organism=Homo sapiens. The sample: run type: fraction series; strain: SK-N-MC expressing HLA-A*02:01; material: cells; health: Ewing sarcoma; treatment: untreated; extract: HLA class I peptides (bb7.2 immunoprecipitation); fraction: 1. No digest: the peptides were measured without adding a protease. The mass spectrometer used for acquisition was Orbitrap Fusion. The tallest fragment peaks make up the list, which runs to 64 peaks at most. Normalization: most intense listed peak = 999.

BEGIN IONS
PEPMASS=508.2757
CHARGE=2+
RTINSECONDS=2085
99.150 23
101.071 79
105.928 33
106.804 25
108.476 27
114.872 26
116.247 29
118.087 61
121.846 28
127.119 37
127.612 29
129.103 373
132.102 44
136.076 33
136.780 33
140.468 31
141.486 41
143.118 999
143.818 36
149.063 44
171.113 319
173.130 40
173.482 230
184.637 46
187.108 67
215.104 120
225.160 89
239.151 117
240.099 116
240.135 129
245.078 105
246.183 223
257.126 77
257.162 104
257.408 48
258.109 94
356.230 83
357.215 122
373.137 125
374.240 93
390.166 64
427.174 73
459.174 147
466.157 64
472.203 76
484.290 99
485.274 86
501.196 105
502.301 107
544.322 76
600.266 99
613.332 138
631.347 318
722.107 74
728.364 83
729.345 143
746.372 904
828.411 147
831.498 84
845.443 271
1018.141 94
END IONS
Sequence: GLVDEQQKV (0.99)
Molecular formula: C43H74N12O16
Calculated monoisotopic mass: 1014.5346 Da
Mass error: +2.2 ppm
Protein match: Splicing factor 3B subunit 1 (SF3B1, O75533)
Location: 693-701
Precursor neutral mass: 1014.537 Da
Order not shown by the fragments: G1-L2
Explained peaks: a2 143.118, y6 746.372, b2 171.113, y5 631.347, y7 845.443, y2 246.183, y7-NH3 828.411, y6-NH3 729.345, y5-H2O 613.332, int(DEQ) 373.137, y3-NH3 357.215, int(VD) 215.104, int(EQ-H2O) 240.099, y4 502.301, int(DE) 245.078, int(DEQQ) 501.196, int(QK) 257.162, y4-H2O 484.290, int(EQ) 258.109, y3 374.240, y4-NH3 485.274, y6-H2O 728.364, y3-H2O 356.230, immonium Q 101.071, int(QQ) 257.126, int(VDEQ) 472.203, int(VD-CO) 187.108, y1 118.087